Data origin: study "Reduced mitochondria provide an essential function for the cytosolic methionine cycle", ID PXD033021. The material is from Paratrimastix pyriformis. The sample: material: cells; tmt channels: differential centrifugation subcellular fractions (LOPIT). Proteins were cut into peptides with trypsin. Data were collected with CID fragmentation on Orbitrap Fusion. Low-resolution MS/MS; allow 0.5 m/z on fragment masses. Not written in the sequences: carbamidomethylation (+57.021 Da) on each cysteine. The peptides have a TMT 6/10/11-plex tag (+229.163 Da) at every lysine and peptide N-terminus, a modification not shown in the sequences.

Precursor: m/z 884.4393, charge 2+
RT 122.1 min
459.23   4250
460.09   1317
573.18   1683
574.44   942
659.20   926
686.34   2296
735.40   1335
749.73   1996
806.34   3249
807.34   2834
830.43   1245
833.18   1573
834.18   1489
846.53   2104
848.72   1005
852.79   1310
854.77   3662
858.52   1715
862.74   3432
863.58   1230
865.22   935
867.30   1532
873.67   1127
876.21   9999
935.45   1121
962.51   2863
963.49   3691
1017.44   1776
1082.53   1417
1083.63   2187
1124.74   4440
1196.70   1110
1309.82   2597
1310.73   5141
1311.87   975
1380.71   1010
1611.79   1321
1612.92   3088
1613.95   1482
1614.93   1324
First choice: NDNIFEWCATIR (confidence 99%)
PTMs: only the fixed ones
Chemical formula: C75[13C]4H119N20[15N]O23S
Calculated mass: 1766.8613 Da
Mass error: +1.6 ppm
Backbone bonds with an ion: 5 of 11
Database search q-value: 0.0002
Organism: Paratrimastix pyriformis
Measured neutral mass: 1766.864 Da
Order taken from the database: N1-D2, W7-R12
Ions assigned:
mz,ion
806.34,y6
935.45,y7
1082.53,y8
1309.82,y10
459.23,b2
573.18,b3
686.34,b4
962.51,b6
460.09,b2 iso1